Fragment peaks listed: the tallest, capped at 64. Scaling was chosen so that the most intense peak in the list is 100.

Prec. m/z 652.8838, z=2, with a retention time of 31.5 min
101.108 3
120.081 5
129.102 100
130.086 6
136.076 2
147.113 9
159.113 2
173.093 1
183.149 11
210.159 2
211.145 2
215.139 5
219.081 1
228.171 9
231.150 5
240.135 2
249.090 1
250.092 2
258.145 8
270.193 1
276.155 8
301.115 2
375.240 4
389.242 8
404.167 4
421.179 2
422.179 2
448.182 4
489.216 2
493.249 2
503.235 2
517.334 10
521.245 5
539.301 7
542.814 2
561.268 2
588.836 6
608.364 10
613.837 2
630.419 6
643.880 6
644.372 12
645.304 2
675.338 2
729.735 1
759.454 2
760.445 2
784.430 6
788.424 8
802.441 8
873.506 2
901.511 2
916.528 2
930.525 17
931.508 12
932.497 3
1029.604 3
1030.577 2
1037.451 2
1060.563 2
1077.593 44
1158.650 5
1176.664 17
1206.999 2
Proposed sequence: KVFGNEIKLEK
Confidence: 0.99
Mods: none
Calculated monoisotopic mass: 1303.7500 Da
Explained intensity: 74%
Backbone bonds with an ion: 10 of 10
Taxon: Homo sapiens
Precursor neutral mass: 1303.753 Da
Order taken from the database: none
Assigned peaks:
101.108 3 a1
120.081 5 immonium F
129.102 100 y1-H2O
130.086 6 y1-NH3
136.076 2 n/a
147.113 9 y1
159.113 2 n/a
173.093 1 n/a
183.149 11 n/a
210.159 2 b2-H2O
211.145 2 b2-NH3
215.139 5 n/a
219.081 1 n/a
228.171 9 b2
231.150 5 n/a
240.135 2 n/a
249.090 1 n/a
250.092 2 n/a
258.145 8 y2-H2O
270.193 1 n/a
276.155 8 y2
301.115 2 int(GNE)
375.240 4 b3
389.242 8 y3
404.167 4 n/a
421.179 2 n/a
422.179 2 n/a
448.182 4 int(FGNE)
489.216 2 n/a
493.249 2 n/a
503.235 2 n/a
517.334 10 y4
521.245 5 n/a
539.301 7 y9²⁺
542.814 2 n/a
561.268 2 n/a
588.836 6 y10²⁺
608.364 10 n/a
613.837 2 n/a
630.419 6 y5
643.880 6 precursor-H2O²⁺
644.372 12 precursor-NH3²⁺
645.304 2 n/a
675.338 2 b6
729.735 1 n/a
759.454 2 y6
760.445 2 n/a
784.430 6 n/a
788.424 8 b7
802.441 8 n/a
873.506 2 y7
901.511 2 n/a
916.528 2 b8
930.525 17 y8
931.508 12 n/a
932.497 3 n/a
1029.604 3 b9
1030.577 2 n/a
1037.451 2 n/a
1060.563 2 y9-NH3
1077.593 44 y9
1158.650 5 b10
1176.664 17 y10
1206.999 2 n/a

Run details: Material from Homo sapiens was analysed. The sample: strain: SUP-B15; material: cells; extract: HLA class I bound peptides (immunoprecipitation); method: Q Exactive. Fragmentation | HCD.